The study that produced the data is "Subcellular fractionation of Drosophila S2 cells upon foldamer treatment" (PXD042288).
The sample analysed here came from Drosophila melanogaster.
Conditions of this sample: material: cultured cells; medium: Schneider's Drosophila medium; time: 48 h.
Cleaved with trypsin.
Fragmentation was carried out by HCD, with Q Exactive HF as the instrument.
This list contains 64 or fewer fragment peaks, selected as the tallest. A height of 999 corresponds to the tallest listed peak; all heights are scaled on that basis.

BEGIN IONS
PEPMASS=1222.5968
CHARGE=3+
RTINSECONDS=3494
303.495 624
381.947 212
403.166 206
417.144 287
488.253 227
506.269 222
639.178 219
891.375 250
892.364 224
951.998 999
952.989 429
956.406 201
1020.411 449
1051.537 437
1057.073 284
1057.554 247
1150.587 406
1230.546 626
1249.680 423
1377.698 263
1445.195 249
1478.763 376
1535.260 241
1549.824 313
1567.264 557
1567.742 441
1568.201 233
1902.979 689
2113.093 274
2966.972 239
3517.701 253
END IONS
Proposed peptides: {"IADSFPGM(ox)DQFAQEPIPQQATQVVYHDLAHAPK": 0.60}
Assignments:
417.144 → int(PGM(ox)D)
506.269 → y5-NH3
951.998 → y17++
1051.537 → y9
1057.073 → y19++
1150.587 → y10
1249.680 → y11
1478.763 → y13
1549.824 → y14
1902.979 → y17
2113.093 → y19